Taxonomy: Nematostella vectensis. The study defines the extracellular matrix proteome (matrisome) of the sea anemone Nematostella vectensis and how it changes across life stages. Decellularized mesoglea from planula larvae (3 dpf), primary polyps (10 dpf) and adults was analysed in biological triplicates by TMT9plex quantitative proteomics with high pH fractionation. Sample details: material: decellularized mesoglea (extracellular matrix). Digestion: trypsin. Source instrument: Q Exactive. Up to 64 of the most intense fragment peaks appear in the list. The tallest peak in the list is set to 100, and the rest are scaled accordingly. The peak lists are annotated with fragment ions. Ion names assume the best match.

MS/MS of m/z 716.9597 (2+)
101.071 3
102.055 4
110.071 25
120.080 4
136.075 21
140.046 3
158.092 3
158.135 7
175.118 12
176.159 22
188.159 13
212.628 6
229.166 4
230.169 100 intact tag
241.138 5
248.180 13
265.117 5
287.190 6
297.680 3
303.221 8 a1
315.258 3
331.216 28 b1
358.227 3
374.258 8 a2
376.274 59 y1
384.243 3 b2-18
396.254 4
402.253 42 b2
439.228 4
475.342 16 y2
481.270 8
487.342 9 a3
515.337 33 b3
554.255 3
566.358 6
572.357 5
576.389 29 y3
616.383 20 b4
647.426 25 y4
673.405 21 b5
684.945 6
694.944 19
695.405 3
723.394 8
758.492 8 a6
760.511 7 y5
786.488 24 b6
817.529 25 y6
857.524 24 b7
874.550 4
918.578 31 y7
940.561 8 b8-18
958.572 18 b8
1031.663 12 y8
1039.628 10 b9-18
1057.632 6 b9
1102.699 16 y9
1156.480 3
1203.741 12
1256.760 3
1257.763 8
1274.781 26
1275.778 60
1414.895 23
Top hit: [TMT6plex]-TALTGLATVK[TMT6plex]
Assignment confidence: almost certain
PTMs: a TMT 6/10/11-plex tag on the N-terminus and a TMT 6/10/11-plex tag on K10
Share of listed intensity explained: 62%
Bond coverage: 9 of 9
Species: Nematostella vectensis
Precursor neutral mass: 1431.905 Da